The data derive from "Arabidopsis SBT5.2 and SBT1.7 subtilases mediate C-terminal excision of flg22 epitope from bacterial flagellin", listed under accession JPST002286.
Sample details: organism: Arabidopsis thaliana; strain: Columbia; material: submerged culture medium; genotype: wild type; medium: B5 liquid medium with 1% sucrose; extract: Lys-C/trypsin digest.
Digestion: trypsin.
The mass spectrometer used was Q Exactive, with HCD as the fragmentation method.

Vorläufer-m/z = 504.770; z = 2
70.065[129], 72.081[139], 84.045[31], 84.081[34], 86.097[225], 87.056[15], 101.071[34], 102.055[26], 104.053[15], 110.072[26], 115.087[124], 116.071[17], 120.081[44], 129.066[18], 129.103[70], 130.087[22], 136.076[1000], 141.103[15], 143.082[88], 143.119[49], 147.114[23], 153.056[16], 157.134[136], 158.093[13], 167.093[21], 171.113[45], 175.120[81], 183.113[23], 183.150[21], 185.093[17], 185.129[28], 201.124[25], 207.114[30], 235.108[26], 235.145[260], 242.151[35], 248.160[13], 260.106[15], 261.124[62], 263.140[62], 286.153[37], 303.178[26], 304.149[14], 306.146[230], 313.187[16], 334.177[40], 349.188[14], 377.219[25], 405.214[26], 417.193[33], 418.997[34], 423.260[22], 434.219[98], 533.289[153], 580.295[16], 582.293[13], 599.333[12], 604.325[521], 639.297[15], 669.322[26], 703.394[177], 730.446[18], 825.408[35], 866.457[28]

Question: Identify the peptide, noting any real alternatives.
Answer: AAYVAVMQR
Estimated probability: 99%

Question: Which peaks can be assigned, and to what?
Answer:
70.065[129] ?, 72.081[139] V immonium, 84.045[31] Q-NH3 immonium, 84.081[34] ?, 86.097[225] ?, 87.056[15] ?, 101.071[34] Q immonium, 102.055[26] ?, 104.053[15] M immonium, 110.072[26] ?, 115.087[124] a2, 116.071[17] ?, 120.081[44] ?, 129.066[18] ?, 129.103[70] ?, 130.087[22] ?, 136.076[1000] Y immonium, 141.103[15] ?, 143.082[88] b2, 143.119[49] internal-VA-CO, 147.114[23] ?, 153.056[16] ?, 157.134[136] ?, 158.093[13] y1-NH3, 167.093[21] ?, 171.113[45] internal-VA, 175.120[81] y1, 183.113[23] ?, 183.150[21] ?, 185.093[17] ?, 185.129[28] ?, 201.124[25] ?, 207.114[30] internal-AY-CO, 235.108[26] internal-AY, 235.145[260] internal-YV-CO, 242.151[35] ?, 248.160[13] ?, 260.106[15] internal-MQ, 261.124[62] ?, 263.140[62] internal-YV, 286.153[37] y2-NH3, 303.178[26] y2, 304.149[14] ?, 306.146[230] b3, 313.187[16] ?, 334.177[40] internal-AYV, 349.188[14] ?, 377.219[25] a4, 405.214[26] b4, 417.193[33] y3-NH3, 418.997[34] ?, 423.260[22] ?, 434.219[98] y3, 533.289[153] y4, 580.295[16] ?, 582.293[13] ?, 599.333[12] ?, 604.325[521] y5, 639.297[15] ?, 669.322[26] ?, 703.394[177] y6, 730.446[18] ?, 825.408[35] ?, 866.457[28] y7

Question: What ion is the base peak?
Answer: The ion at m/z 136.076 is Y immonium, corresponding to the immonium ion of tyrosine.

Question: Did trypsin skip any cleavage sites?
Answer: Missed sites: 0.